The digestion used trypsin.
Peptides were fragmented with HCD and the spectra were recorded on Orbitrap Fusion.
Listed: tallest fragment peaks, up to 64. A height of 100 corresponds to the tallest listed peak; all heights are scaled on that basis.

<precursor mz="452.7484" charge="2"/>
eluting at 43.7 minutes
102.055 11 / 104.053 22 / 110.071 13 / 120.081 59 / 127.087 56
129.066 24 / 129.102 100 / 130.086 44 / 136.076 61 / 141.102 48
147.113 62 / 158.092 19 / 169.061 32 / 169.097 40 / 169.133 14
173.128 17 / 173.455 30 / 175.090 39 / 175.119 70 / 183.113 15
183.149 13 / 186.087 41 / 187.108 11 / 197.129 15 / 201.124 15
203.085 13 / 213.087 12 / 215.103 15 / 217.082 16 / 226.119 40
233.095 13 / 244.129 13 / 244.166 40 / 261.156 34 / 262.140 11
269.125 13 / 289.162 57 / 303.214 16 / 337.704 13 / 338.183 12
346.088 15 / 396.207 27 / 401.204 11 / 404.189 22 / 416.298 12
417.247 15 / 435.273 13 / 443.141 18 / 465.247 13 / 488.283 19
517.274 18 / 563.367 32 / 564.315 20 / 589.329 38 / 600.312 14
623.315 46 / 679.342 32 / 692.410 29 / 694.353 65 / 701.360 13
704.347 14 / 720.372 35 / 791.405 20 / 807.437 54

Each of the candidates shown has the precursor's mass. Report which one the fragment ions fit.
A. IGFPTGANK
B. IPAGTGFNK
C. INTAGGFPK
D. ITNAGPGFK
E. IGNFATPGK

(B)

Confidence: 99%
Peak annotations:
- y1, 147.113
- y2, 261.156
- y4, 465.247
- y6, 623.315
- y7, 694.353
- y8, 791.405
- y8²⁺, 396.207
- y1-H2O, 129.102
- y1-NH3, 130.086
- y2-NH3, 244.129
- a2, 183.149
- int. PAG, 226.119
- Imm-F, 120.081